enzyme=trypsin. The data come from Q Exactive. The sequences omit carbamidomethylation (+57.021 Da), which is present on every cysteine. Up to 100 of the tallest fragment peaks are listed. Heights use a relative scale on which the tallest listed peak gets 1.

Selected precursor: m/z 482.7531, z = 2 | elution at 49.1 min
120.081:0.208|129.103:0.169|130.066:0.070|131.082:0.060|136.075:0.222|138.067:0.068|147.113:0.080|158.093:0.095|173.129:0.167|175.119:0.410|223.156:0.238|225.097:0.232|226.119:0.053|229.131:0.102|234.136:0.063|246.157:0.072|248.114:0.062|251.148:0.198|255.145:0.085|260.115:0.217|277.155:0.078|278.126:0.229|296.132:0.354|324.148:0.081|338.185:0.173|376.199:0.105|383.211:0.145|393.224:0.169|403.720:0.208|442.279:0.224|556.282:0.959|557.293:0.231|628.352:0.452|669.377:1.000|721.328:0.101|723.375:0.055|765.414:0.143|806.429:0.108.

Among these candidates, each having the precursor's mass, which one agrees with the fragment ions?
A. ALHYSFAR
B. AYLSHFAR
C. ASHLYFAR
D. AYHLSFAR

C

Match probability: 99%
Annotation: 175.119 y1 | 246.157 y2 | 393.224 y3 | 556.282 y4 | 669.377 y5 | 806.429 y6 | 403.720 y6^2+ | 296.132 b3 | 158.093 y1-NH3 | 229.131 y2-NH3 | 376.199 y3-NH3 | 278.126 b3-H2O | 131.082 a2 | 223.156 internal HL-CO | 225.097 internal SH | 251.148 internal HL | 277.155 internal LY | 120.081 imm. F | 136.075 imm. Y